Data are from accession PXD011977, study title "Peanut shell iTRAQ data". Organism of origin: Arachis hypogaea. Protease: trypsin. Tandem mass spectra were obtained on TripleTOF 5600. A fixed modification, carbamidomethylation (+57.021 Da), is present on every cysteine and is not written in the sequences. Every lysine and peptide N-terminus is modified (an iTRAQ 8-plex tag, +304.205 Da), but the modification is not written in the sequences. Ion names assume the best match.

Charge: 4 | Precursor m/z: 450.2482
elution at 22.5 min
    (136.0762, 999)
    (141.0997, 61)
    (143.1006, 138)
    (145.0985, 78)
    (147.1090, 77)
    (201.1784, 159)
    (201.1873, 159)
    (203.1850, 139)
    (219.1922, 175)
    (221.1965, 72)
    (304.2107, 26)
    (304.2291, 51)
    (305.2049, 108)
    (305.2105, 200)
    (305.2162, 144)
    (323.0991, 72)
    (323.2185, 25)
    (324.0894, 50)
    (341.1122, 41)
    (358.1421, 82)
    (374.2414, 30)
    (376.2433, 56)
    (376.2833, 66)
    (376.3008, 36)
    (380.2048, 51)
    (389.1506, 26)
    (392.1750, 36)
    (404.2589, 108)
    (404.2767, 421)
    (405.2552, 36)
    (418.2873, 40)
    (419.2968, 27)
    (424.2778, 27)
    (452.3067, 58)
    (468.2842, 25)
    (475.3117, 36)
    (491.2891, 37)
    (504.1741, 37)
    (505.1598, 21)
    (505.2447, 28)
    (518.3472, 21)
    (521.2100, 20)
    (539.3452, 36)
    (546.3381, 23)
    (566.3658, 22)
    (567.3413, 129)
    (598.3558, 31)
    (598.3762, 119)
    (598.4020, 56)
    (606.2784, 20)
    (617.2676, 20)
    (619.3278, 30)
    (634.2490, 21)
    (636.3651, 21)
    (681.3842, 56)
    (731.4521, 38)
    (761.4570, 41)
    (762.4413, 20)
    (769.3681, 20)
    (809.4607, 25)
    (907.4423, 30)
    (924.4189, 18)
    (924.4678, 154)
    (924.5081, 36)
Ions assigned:
598.38 y2 +FK
761.46 y3 +Y
404.28 b1 +V
567.34 b2 +Y
681.38 b3 +N
809.46 b4 +Q
924.47 b5 +D
907.44 b5-17
376.28 a1
539.35 a2
136.08 Y immonium
305.21 intact tag
Possible sequences: {"VYNQDLYFK": "high"}
Mods: only the fixed ones; Formula: C71[13C]14H128N18[15N]2O22; Precursor error: -15.9 ppm; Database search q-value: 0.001; Neutral mass: 1796.964 Da; Order not fixed by the main ion series: F8-K9